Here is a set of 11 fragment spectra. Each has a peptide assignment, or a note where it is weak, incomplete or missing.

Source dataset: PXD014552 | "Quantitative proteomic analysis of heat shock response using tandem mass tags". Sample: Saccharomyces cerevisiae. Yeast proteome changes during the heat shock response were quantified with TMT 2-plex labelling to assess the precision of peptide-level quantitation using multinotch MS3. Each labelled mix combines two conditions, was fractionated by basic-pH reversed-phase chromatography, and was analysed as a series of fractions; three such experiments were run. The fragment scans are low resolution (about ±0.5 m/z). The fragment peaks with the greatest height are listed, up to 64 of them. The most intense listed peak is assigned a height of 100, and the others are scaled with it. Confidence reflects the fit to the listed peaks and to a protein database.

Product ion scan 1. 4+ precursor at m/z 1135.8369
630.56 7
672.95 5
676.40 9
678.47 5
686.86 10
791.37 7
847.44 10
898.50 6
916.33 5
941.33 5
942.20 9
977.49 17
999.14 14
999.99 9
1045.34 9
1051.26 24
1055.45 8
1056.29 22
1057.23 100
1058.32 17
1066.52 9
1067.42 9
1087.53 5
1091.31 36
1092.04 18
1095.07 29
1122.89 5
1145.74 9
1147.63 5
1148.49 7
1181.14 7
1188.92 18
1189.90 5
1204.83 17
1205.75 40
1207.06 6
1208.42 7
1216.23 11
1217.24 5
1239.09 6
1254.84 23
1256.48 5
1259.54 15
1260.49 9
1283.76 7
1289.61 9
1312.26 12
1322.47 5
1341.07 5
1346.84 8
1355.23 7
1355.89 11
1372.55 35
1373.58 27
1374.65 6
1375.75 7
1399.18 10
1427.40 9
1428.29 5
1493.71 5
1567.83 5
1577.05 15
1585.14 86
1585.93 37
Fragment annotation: no assignments
Rank 1: no reliable match

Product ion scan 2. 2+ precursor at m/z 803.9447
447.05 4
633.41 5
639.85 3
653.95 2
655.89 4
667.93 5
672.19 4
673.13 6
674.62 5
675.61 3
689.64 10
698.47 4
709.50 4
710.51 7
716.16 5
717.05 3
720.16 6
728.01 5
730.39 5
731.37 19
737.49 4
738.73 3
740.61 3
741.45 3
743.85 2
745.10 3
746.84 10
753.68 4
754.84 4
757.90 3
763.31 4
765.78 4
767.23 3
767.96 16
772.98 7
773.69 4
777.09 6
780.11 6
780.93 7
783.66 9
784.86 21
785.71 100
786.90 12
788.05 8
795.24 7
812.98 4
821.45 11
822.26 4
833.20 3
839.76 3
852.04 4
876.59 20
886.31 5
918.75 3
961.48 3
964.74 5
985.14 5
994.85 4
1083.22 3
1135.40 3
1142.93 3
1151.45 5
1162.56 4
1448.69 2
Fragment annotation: no assignments
Rank 1: no peptide assigned

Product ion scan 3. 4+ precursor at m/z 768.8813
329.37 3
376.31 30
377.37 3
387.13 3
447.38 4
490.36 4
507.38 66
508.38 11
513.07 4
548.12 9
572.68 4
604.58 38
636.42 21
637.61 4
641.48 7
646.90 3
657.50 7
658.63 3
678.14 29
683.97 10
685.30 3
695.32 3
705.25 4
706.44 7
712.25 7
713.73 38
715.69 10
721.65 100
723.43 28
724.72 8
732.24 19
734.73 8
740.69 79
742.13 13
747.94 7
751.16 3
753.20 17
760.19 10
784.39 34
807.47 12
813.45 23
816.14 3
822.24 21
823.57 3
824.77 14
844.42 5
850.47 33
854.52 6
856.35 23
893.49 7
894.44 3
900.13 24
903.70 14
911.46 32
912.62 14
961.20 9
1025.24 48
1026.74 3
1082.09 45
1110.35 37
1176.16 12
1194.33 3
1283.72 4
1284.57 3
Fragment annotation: {"b1": 329.37, "y1": 376.31, "y1 M+1": 377.37, "y2": 507.38, "y2 M+1": 508.38, "b9(2+)": 548.12, "b10(2+)": 604.58, "y3": 636.42, "y3 M+1": 637.61, "b11(2+)": 678.14, "y4-17": 706.44, "b12(2+)": 713.73, "y4": 723.43, "b13(2+)": 742.13, "b14(2+)": 822.24, "y5": 854.52, "y6-18": 893.49, "b15(2+)": 903.70, "y6": 911.46, "y6 M+1": 912.62, "b16(2+)": 961.20, "b17(2+)": 1025.24, "b19(2+)": 1110.35, "b22(2+)": 1283.72}
Rank 1: [TMT6plex]-VAANGHTVDIFAGC[Carbamidomethyl]YDQIGMSEMK[TMT6plex]
Probability correct: 99%
Other possibilities: -
PTMs: a TMT 6/10/11-plex tag on the N-terminus, carbamidomethylation on C14 and a TMT 6/10/11-plex tag on K24; Chemical formula: C127[13C]8H212N32[15N]2O41S3; Taxon: Saccharomyces cerevisiae

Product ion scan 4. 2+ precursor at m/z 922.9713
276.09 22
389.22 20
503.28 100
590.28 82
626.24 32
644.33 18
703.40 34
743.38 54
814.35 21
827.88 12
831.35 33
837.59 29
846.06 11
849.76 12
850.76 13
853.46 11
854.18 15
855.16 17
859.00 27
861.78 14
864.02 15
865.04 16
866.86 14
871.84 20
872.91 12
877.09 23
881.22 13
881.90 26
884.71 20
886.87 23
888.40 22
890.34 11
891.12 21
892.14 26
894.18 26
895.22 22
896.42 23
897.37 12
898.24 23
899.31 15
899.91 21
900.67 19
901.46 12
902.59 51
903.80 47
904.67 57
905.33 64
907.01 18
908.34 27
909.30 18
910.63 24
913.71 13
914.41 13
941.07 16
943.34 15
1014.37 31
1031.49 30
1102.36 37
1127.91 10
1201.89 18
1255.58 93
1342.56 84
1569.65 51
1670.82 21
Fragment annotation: no assignments
Rank 1: not identified

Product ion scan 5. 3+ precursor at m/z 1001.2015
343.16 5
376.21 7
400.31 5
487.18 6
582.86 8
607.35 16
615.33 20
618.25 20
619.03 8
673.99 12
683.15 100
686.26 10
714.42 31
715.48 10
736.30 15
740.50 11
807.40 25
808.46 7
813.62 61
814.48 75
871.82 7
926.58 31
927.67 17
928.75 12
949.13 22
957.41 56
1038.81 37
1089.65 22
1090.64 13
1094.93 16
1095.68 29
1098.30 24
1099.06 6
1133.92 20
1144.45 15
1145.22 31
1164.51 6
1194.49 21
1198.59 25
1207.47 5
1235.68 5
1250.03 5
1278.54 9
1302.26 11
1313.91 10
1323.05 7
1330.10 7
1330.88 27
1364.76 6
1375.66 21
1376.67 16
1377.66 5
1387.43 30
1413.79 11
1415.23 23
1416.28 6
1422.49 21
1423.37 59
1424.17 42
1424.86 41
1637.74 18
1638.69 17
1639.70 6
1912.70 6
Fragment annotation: {"b1": 343.16, "y1": 376.21, "b2": 400.31, "b3": 487.18, "y6(2+)": 582.86, "y3": 607.35, "b4": 615.33, "y7(2+)": 618.25, "y8(2+)": 683.15, "b5": 714.42, "b5 M+1": 715.48, "y4": 736.30, "y9(2+)": 740.50, "y5": 807.40, "y5 M+1": 808.46, "b6 or y10(2+)": 813.62, "y11(2+)": 871.82, "b7": 926.58, "b7 M+1": 927.67, "y13(2+)": 957.41, "y14(2+)": 1038.81, "b8": 1089.65, "b8 M+1": 1090.64, "y15(2+)": 1094.93, "b16(2+)": 1098.30, "b17(2+)": 1133.92, "y16(2+)": 1144.45, "y17(2+)": 1194.49, "b18(2+)": 1198.59, "y7": 1235.68, "b19(2+)": 1278.54, "b20(2+)": 1313.91, "y20(2+)": 1330.10, "y8": 1364.76, "b11": 1375.66, "b11 M+1": 1376.67, "b13": 1637.74, "b13 M+1": 1638.69}
Rank 1: [TMT6plex]-LGSQVVLYGNDFDEAK[TMT6plex]AEC[Carbamidomethyl]AK[TMT6plex]
Probability correct: 99%
Other possibilities: -
PTMs: a TMT 6/10/11-plex tag on the N-terminus, a TMT 6/10/11-plex tag on K16, carbamidomethylation on C19 and a TMT 6/10/11-plex tag on K21; Chemical formula: C124[13C]12H216N29[15N]3O41S; Taxon: Saccharomyces cerevisiae

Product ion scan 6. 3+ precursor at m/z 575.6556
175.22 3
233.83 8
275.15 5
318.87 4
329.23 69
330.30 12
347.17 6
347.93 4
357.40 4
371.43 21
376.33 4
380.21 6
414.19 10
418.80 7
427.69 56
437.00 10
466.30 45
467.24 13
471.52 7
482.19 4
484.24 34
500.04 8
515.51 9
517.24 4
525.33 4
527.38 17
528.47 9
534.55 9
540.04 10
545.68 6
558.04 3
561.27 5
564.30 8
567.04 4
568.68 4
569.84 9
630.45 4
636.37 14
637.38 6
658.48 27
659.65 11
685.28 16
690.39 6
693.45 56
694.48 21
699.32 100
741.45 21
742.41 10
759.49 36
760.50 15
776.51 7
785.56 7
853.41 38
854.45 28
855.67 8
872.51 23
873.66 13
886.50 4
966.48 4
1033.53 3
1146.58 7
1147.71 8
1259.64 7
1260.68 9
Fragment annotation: {"y1": 175.22, "y4(2+)": 233.83, "y6(2+)": 318.87, "y3": 329.23, "y7(2+)": 347.17, "b2": 414.19, "y8(2+)": 427.69, "b6(2+)": 437.00, "y4": 466.30, "y4 M+1": 467.24, "y9(2+)": 484.24, "y10-18(2+)": 525.33, "b3": 527.38, "y10(2+)": 534.55, "y5-18": 561.27, "prec-18(3+)": 569.84, "y6": 636.37, "y6 M+1": 637.38, "b4": 658.48, "b4 M+1": 659.65, "y7": 693.45, "y7 M+1": 694.48, "b11(2+)": 699.32, "b5-18": 741.45, "b5-18 M+1": 742.41, "b5": 759.49, "b5 M+1": 760.50, "y8": 853.41, "b6": 872.51, "b6 M+1": 873.66, "y9": 966.48, "b9": 1146.58, "b10": 1259.64}
Rank 1: [TMT6plex]-LALMTLC[Carbamidomethyl]GGIHPGR
Probability correct: 99%
Other possibilities: -
PTMs: a TMT 6/10/11-plex tag on the N-terminus and carbamidomethylation on C7; Chemical formula: C72[13C]4H130N21[15N]O19S2; Taxon: Saccharomyces cerevisiae

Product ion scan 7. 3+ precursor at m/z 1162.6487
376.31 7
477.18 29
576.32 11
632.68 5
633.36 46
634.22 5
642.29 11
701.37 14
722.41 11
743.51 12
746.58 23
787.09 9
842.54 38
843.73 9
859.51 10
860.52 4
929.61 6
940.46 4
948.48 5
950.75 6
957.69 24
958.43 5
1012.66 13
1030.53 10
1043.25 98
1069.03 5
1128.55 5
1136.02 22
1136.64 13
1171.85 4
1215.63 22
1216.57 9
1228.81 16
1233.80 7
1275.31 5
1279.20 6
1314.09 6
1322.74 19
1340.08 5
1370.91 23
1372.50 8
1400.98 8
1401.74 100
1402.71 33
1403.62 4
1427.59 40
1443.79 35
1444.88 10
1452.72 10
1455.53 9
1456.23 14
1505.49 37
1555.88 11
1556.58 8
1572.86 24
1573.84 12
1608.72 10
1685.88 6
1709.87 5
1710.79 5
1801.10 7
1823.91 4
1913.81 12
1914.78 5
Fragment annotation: {"y1": 376.31, "y2": 477.18, "y3": 576.32, "y4": 633.36, "y4 M+1": 634.22, "b11(2+)": 701.37, "y11(2+)": 722.41, "b5": 743.51, "y5": 746.58, "y12(2+)": 787.09, "b6": 842.54, "b6 M+1": 843.73, "y6": 859.51, "y6 M+1": 860.52, "b7": 929.61, "b16-18(2+)": 948.48, "b16(2+)": 957.69, "b8-18": 1012.66, "b8": 1030.53, "y17(2+)": 1043.25, "y18(2+)": 1136.02, "b10": 1215.63, "b10 M+1": 1216.57, "y20(2+)": 1228.81, "y9": 1233.80, "y21(2+)": 1279.20, "y22(2+)": 1322.74, "b23(2+)": 1370.91, "y23(2+)": 1372.50, "b11": 1401.74, "b11 M+1": 1402.71, "b24(2+)": 1427.59, "y11": 1443.79, "y11 M+1": 1444.88, "b25(2+) or y25-18(2+)": 1456.23, "b26(2+)": 1505.49, "b27(2+) or y12-17": 1555.88, "y12": 1572.86, "y12 M+1": 1573.84, "y13": 1685.88, "b15": 1801.10}
Rank 1: [TMT6plex]-LITSVVSTGQWPSSQIEPLC[Carbamidomethyl]DVLLGVTK[TMT6plex]
Probability correct: 99%
Other possibilities: -
PTMs: a TMT 6/10/11-plex tag on the N-terminus, carbamidomethylation on C20 and a TMT 6/10/11-plex tag on K28; Chemical formula: C151[13C]8H263N35[15N]2O47S; Taxon: Saccharomyces cerevisiae

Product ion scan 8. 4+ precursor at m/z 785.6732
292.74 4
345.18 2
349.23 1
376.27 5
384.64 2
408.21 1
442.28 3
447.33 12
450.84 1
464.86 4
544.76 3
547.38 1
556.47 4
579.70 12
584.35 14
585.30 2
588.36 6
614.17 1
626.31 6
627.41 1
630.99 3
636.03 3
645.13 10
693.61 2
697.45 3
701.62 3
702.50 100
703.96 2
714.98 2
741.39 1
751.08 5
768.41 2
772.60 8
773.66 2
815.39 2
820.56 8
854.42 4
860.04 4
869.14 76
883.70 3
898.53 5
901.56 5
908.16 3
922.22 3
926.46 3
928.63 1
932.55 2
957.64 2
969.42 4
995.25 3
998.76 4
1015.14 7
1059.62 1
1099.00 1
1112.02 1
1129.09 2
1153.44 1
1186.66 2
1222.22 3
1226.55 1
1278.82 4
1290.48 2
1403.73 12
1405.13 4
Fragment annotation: {"y3(2+)": 292.74, "b1": 345.18, "y1": 376.27, "y6(2+)": 442.28, "y2": 447.33, "b4(2+)": 464.86, "b5(2+)": 544.76, "y8(2+)": 556.47, "y14(3+)": 579.70, "y3": 584.35, "y3 M+1": 585.30, "b6(2+)": 588.36, "b7(2+)": 645.13, "y4": 697.45, "b2": 702.50, "b9(2+)": 751.08, "y5": 768.41, "y13(2+)": 820.56, "y14-18(2+)": 860.04, "y14(2+)": 869.14, "b12(2+)": 908.16, "y15(2+)": 926.46, "b4": 928.63, "b13(2+)": 957.64, "b14(2+)": 1015.14, "b17(2+)": 1186.66, "b18(2+)": 1222.22, "b19(2+)": 1278.82, "b8": 1403.73}
Rank 1: [TMT6plex]-DK[TMT6plex]LIC[Carbamidomethyl]SIDPPGC[Carbamidomethyl]VDIDDALHAK[TMT6plex]
Probability correct: 99%
Other possibilities: -
PTMs: a TMT 6/10/11-plex tag on the N-terminus, a TMT 6/10/11-plex tag on K2, carbamidomethylation on C5, carbamidomethylation on C12 and a TMT 6/10/11-plex tag on K22; Chemical formula: C128[13C]12H230N31[15N]3O42S2; Taxon: Saccharomyces cerevisiae

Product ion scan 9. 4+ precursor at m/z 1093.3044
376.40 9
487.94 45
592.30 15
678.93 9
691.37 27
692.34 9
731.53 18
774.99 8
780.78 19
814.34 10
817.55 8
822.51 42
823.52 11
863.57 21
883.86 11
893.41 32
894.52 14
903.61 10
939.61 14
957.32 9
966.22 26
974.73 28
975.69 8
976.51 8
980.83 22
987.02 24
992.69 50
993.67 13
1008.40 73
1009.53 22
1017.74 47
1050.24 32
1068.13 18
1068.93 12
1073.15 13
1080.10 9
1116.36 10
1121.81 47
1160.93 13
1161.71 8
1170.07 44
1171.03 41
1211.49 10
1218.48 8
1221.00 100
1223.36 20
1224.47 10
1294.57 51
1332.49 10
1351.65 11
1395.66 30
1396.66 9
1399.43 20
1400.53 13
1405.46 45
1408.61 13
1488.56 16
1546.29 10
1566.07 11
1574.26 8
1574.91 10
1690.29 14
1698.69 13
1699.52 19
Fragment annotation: {"y1": 376.40, "y4(2+)": 487.94, "b3": 592.30, "b4": 691.37, "b4 M+1": 692.34, "y16(3+)": 780.78, "y17(3+)": 814.34, "b5": 822.51, "b5 M+1": 823.52, "b6": 893.41, "b6 M+1": 894.52, "y10(2+)": 903.61, "y4": 974.73, "y4 M+1": 975.69, "y21(3+)": 992.69, "b7": 1008.40, "b7 M+1": 1009.53, "y13(2+)": 1017.74, "y23(3+)": 1050.24, "y14(2+)": 1068.13, "y25(3+)": 1121.81, "y16(2+)": 1170.07, "y17(2+)": 1221.00, "y18(2+)": 1294.57, "b31(3+)": 1332.49, "y19(2+)": 1351.65, "b11": 1395.66, "b11 M+1": 1396.66, "y20-18(2+)": 1399.43, "y20(2+)": 1408.61, "y21(2+)": 1488.56, "y22(2+)": 1546.29, "y23(2+)": 1574.26, "b28(2+)": 1698.69}
Rank 1: [TMT6plex]-TFNVMADSQGDC[Carbamidomethyl]NNFTFGTGGNSGNK[TMT6plex]TDK[TMT6plex]QIK[TMT6plex]
Probability correct: 99%
Other possibilities: -
PTMs: a TMT 6/10/11-plex tag on the N-terminus, carbamidomethylation on C12, a TMT 6/10/11-plex tag on K26, a TMT 6/10/11-plex tag on K29 and a TMT 6/10/11-plex tag on K32; Chemical formula: C175[13C]16H301N47[15N]4O61S2; Taxon: Saccharomyces cerevisiae

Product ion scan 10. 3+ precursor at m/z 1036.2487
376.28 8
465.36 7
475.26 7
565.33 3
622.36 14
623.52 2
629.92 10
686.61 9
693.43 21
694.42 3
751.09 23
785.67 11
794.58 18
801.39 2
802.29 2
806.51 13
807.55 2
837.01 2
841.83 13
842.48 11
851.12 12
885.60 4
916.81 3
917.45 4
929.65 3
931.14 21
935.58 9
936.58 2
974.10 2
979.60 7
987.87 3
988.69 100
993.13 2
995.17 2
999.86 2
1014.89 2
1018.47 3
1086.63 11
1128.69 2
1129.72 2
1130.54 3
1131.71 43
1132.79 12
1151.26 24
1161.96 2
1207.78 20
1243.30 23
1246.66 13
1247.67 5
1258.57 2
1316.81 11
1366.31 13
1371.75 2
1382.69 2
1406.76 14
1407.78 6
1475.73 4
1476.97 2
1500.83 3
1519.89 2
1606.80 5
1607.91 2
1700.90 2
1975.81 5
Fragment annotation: {"y1": 376.28, "b4(2+)": 465.36, "y2": 475.26, "b6(2+)": 565.33, "y3": 622.36, "y3 M+1": 623.52, "b7(2+)": 629.92, "b8(2+)": 686.61, "y4": 693.43, "y4 M+1": 694.42, "b9(2+)": 751.09, "b10-18(2+)": 785.67, "b10(2+)": 794.58, "y5": 806.51, "y5 M+1": 807.55, "b11-17(2+) or b11-18(2+)": 842.48, "b11(2+)": 851.12, "b4": 929.65, "b12(2+)": 931.14, "y6": 935.58, "y6 M+1": 936.58, "b13-18(2+)": 979.60, "b13(2+)": 988.69, "b15(2+)": 1086.63, "b6": 1129.72, "y8": 1131.71, "y8 M+1": 1132.79, "b16(2+)": 1151.26, "b17(2+)": 1207.78, "b18(2+)": 1243.30, "y9": 1246.66, "y9 M+1": 1247.67, "b19(2+)": 1316.81, "b20(2+)": 1366.31, "b8": 1371.75, "y20(2+)": 1382.69, "y10": 1406.76, "y10 M+1": 1407.78, "b9": 1500.83, "y11": 1519.89, "y12": 1606.80, "y12 M+1": 1607.91, "b11": 1700.90}
Rank 1: [TMT6plex]-INK[TMT6plex]DTVELESLC[Carbamidomethyl]DPVEIAFVK[TMT6plex]
Probability correct: 99%
Other possibilities: -
PTMs: a TMT 6/10/11-plex tag on the N-terminus, a TMT 6/10/11-plex tag on K3, carbamidomethylation on C12 and a TMT 6/10/11-plex tag on K21; Chemical formula: C131[13C]12H235N28[15N]3O42S; Taxon: Saccharomyces cerevisiae

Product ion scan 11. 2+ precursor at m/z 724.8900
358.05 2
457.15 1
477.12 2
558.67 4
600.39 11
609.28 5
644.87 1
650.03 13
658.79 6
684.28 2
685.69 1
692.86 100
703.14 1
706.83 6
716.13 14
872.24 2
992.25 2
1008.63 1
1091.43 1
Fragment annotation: no assignments
Rank 1: no peptide assigned